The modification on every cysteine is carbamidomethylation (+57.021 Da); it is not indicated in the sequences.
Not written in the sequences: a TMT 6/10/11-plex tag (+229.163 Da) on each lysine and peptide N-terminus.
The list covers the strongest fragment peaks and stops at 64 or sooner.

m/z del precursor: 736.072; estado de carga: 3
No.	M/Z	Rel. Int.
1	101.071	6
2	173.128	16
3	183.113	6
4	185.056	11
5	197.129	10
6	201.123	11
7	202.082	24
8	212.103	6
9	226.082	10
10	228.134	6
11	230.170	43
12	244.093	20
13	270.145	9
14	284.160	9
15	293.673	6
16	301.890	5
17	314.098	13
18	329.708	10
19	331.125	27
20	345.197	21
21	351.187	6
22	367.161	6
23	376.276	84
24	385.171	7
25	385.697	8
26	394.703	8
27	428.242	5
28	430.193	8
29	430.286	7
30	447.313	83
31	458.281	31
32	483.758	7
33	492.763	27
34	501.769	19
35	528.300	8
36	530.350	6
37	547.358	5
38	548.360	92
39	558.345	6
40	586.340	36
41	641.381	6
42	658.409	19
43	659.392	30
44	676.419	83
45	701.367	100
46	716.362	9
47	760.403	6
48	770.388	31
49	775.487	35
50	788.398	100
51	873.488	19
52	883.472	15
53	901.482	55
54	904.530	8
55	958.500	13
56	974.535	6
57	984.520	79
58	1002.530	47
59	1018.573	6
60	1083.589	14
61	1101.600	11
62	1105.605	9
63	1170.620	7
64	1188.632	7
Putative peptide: DIQDSLTVSNEVQTAK 0.99
Mods: only the fixed ones; Formula: C88[13C]8H162N22[15N]2O34; Calculated monoisotopic mass: 2205.1894 Da; Share of listed intensity explained: 85%; Bonds covered: 15 of 15; Protein: F-actin-capping protein subunit alpha-2 (Capza2, P47754); Residues whose order the peaks leave open: none
Interpreted peaks: Q immonium (101.071); internal-SL-CO (173.128); internal-SL-H2O (183.113); internal-SL (201.123); internal-SN (202.082); internal-VQ (228.134); whole tag (230.170); internal-QD (244.093); y4-H2O++ (329.708); internal-QDS (331.125); b1 (345.197); y1 (376.276); internal-VSNE (430.193); a2 (430.286); y2 (447.313); b2 (458.281); y3-H2O (530.350); y3 (548.360); a3 (558.345); b3 (586.340); y4-H2O (658.409); y4-NH3 (659.392); y4 (676.419); b4 (701.367); a5 (760.403); b5-H2O (770.388); y5 (775.487); b5 (788.398); a6 (873.488); b6-H2O (883.472); b6 (901.482); y6 (904.530); a7 (974.535); b7-H2O (984.520); b7 (1002.530); y7 (1018.573); b8-H2O (1083.589); b8 (1101.600); y8 (1105.605); b9-H2O (1170.620); b9 (1188.632)

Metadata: The sample derives from Mus musculus. Recorded for this sample: material: heart; mixed conditions: sexes and strains or genotypes in one TMT set; fraction: 3. enzyme=trypsin. Data were collected with HCD fragmentation on Q Exactive HF.